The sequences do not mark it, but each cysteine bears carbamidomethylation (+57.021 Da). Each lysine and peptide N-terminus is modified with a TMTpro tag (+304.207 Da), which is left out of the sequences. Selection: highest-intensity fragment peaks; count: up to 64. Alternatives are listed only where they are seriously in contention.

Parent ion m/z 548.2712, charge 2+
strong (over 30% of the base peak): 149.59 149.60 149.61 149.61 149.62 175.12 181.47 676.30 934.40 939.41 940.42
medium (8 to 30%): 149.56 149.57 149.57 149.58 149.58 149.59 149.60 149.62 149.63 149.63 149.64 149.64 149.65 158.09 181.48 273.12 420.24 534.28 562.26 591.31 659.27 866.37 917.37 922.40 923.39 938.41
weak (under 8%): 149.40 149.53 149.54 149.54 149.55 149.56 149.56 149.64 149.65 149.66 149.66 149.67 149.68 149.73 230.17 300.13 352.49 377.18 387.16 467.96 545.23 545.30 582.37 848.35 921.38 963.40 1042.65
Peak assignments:
  175.12 y_1
  377.18 y_3
  562.26 y_5
  676.30 y_6
  420.24 b_1
  534.28 b_2
  591.31 b_3
  158.09 y_1-NH3
  273.12 y_2-NH3
  545.23 y_5-NH3
  659.27 y_6-NH3
  300.13 internal NGQ
  387.16 internal NGQS
Likeliest peptide: DNGQSDR - probable
Precursor error: +0.1 ppm; Explained intensity: 24%; Backbone bonds with an ion: 5 of 6; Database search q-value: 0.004; Precursor neutral mass: 1094.528 Da; Order taken from the database: S5-D6

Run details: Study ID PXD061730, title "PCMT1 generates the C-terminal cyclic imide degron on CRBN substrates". Organisms in this study: Homo sapiens and Mus musculus. Conditions of this sample: run type: fraction series; material: hippocampus; tmt channels: wild type and Crbn knockout mice (4 each); fraction: 7. Enzymatic digestion was performed using trypsin. Data were collected with HCD fragmentation on Orbitrap Eclipse.